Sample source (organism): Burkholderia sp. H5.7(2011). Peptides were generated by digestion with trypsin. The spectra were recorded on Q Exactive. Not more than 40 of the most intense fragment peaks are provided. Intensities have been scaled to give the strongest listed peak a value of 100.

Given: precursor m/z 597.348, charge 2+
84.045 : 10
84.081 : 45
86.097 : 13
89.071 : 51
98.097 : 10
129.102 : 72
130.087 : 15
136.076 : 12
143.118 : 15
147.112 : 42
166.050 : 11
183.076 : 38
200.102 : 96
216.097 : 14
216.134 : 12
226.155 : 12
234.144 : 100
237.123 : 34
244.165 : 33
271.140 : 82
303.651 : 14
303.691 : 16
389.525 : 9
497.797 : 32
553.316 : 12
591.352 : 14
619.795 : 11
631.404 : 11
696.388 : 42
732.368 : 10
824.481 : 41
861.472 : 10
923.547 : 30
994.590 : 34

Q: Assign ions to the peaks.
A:
147.112  y1
234.144  y2
696.388  y6
824.481  y7
923.547  y8
994.590  y9
497.797  y9²⁺
200.102  b2
271.140  b3
861.472  b8
129.102  y1-H2O
130.087  y1-NH3
216.134  y2-H2O
591.352  y5-H2O
553.316  y10-NH3²⁺
183.076  b2-NH3
84.045  Imm-Q-NH3
84.081  Imm-K-NH3
86.097  Imm-L/I
136.076  Imm-Y

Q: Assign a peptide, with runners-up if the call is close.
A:
1. AQAVKSYLVSK (confident)

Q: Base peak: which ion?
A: The signal at m/z 234.144 corresponds to y2, namely the last 2 residues (SK), charge 1+.

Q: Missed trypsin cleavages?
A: No cut occurred after K5, so the count is 1.

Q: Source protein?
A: Membrane protein (VL15_26790, A0A0J5WMJ2, Burkholderia cepacia), residues 155 to 165 (not unique: other genes encoding it, 6).